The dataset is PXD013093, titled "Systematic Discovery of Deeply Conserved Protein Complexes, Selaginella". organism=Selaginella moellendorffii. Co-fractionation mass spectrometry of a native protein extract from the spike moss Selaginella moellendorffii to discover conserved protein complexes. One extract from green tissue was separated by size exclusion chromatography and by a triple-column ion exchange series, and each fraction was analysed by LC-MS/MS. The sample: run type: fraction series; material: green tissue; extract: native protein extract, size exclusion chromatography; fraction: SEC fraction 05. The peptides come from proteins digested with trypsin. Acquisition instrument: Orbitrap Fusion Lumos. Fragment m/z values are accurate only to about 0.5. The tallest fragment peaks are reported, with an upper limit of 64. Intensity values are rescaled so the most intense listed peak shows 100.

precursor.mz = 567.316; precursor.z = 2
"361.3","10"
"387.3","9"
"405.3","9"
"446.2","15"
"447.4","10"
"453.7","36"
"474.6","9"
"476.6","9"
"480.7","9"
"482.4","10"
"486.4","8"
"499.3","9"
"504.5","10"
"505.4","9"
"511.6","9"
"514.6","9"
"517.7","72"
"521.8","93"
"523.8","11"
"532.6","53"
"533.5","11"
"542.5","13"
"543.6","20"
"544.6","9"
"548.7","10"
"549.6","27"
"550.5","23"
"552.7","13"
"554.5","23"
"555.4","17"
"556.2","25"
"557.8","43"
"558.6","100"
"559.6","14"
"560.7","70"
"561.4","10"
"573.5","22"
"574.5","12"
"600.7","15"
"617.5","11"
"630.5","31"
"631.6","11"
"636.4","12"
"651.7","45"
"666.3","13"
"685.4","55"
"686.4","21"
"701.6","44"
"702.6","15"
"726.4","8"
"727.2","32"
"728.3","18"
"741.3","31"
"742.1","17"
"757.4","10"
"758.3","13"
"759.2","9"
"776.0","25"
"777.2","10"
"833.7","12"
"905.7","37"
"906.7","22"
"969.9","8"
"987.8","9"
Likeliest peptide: LDGFALEQIK - 0.90
Modified residues: none
Formula: C52H84N12O16
Theoretical neutral mass: 1132.6128 Da
Backbone bonds with an ion: 5 of 9
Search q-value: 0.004
Precursor neutral mass: 1132.617 Da
Explained peaks:
"361.3","10" <?>
"387.3","9" <?>
"405.3","9" <a4>
"446.2","15" <?>
"447.4","10" <?>
"453.7","36" <y8^2>
"474.6","9" <?>
"476.6","9" <?>
"480.7","9" <?>
"482.4","10" <?>
"486.4","8" <b5-H2O>
"499.3","9" <?>
"504.5","10" <b5>
"505.4","9" <?>
"511.6","9" <?>
"514.6","9" <?>
"517.7","72" <y4>
"521.8","93" <?>
"523.8","11" <?>
"532.6","53" <?>
"533.5","11" <?>
"542.5","13" <?>
"543.6","20" <?>
"544.6","9" <?>
"548.7","10" <?>
"549.6","27" <?>
"550.5","23" <?>
"552.7","13" <?>
"554.5","23" <?>
"555.4","17" <?>
"556.2","25" <?>
"557.8","43" <?>
"558.6","100" <p-H2O^2>
"559.6","14" <?>
"560.7","70" <?>
"561.4","10" <?>
"573.5","22" <?>
"574.5","12" <?>
"600.7","15" <?>
"617.5","11" <b6>
"630.5","31" <y5>
"631.6","11" <y5 13C>
"636.4","12" <?>
"651.7","45" <?>
"666.3","13" <?>
"685.4","55" <?>
"686.4","21" <?>
"701.6","44" <y6>
"702.6","15" <y6 13C>
"726.4","8" <?>
"727.2","32" <?>
"728.3","18" <?>
"741.3","31" <?>
"742.1","17" <?>
"757.4","10" <?>
"758.3","13" <?>
"759.2","9" <?>
"776.0","25" <?>
"777.2","10" <?>
"833.7","12" <?>
"905.7","37" <y8>
"906.7","22" <y8 13C>
"969.9","8" <?>
"987.8","9" <b9>